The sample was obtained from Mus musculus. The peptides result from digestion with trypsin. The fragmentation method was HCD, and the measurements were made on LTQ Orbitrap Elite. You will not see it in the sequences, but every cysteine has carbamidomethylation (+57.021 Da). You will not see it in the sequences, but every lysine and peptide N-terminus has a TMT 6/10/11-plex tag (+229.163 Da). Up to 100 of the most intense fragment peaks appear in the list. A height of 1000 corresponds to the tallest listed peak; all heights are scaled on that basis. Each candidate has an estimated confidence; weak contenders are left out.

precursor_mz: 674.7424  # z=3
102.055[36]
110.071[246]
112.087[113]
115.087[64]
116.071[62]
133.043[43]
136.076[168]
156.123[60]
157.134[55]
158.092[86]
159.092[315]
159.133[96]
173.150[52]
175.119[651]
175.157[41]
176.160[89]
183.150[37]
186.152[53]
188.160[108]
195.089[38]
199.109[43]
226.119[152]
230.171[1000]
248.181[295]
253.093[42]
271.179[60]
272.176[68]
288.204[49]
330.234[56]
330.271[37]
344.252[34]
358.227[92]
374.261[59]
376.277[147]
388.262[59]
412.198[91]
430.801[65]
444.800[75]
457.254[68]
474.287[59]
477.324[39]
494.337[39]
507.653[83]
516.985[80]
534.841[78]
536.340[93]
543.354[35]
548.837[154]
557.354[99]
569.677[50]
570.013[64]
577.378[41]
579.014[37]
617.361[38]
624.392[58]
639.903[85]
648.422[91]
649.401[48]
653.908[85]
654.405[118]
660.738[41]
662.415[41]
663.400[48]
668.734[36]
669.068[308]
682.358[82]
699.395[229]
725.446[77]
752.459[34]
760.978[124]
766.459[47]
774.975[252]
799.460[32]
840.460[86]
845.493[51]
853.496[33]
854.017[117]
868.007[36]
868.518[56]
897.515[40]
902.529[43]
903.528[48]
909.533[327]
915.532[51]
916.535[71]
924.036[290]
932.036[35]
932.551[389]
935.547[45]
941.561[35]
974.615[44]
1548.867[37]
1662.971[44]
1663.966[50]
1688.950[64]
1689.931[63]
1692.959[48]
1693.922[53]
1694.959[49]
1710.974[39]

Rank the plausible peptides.
1) QKQNRPIPQWIR (very high, 99%)

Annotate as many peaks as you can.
{"whole tag": 230.171, "y(1)": 175.119, "y(7)": 909.533, "W immonium": 159.092, "precursor-NH3+++": 669.068, "b(9)++": 774.975, "y(5)": 699.395, "b(5)-NH3++": 548.837, "b(7)-NH3++ isotope": 654.405, "R-NH3 immonium": 112.087, "b(5)++": 557.354, "b(1)": 358.227, "internal PQW": 412.198, "y(1)-NH3": 158.092, "b(7)-NH3++": 653.908, "y(5)-NH3": 682.358, "y(3)-NH3": 457.254, "y(2)-NH3": 271.179, "y(3)": 474.287, "a(1)": 330.234, "b(11)-H2O++": 915.532, "y(2)": 288.204, "b(9)-NH3++": 766.459, "b(7)++": 662.415, "b(10)++": 868.007, "precursor-H2O+++": 668.734}

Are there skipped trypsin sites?
1 altogether: after K2.

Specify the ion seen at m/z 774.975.
Ion b(9)++ is the peak at m/z 774.975: the first 9 residues (QKQNRPIPQ), charge 2+.

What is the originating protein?
Large ribosomal subunit protein eL39 (Rpl39, P62892), residues 17 to 28.